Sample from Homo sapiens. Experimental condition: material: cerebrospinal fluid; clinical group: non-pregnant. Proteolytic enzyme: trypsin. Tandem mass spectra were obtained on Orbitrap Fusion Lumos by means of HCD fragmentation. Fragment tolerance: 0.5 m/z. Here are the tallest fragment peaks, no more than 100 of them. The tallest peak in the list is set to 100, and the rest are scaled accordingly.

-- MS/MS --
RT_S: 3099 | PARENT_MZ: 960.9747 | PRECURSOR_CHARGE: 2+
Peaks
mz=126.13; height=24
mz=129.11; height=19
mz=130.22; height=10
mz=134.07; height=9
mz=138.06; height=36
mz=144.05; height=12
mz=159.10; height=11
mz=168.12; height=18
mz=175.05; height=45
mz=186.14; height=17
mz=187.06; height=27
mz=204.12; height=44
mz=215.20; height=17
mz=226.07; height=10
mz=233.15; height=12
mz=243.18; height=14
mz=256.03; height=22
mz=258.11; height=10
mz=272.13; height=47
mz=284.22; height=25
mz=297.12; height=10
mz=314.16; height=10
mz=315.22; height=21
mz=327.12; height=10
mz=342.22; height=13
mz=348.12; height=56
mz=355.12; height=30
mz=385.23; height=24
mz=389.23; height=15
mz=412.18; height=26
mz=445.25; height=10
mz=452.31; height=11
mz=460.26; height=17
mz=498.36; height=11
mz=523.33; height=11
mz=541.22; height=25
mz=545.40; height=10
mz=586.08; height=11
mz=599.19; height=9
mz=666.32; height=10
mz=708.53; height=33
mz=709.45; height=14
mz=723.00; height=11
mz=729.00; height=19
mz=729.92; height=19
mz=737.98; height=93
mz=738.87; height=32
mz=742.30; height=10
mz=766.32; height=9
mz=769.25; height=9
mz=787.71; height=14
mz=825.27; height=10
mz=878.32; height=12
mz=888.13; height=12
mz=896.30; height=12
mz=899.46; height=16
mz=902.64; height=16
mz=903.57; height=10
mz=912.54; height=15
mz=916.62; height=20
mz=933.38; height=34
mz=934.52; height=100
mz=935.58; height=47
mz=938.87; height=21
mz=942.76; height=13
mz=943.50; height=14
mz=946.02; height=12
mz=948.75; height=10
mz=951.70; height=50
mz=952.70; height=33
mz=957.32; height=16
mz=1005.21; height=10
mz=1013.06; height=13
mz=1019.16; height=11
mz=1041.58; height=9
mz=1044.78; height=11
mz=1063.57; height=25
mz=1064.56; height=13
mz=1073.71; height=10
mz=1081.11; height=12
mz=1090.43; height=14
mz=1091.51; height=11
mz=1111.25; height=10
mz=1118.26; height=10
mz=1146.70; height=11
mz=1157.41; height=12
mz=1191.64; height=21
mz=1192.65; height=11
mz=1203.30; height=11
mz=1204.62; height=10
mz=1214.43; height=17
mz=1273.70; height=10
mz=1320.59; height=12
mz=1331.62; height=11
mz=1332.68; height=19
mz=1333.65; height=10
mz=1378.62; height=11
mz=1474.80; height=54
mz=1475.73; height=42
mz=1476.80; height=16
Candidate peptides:
1. GEC[Carbamidomethyl]VPGEQ[Deamidated]EPEPILIPR | speculative, 35%
2. GEC[Carbamidomethyl]VPGEQEPEPILIPR as its M+1 isotope | speculative, 30%
Either deamidation, or the instrument picked a heavier isotope.
Identified fragments, assuming the first: 159.10 a2, 175.05 y1, 187.06 b2, 272.13 y2, 385.23 y3, 498.36 y4, 708.53 y6, 709.45 y6 isotope, 934.52 y8, 935.58 y8 isotope, 951.70 prec-H2O²⁺, 1063.57 y9, 1064.56 y9 isotope, 1192.65 y10, 1378.62 y12, 1475.73 y13, 1476.80 y13 isotope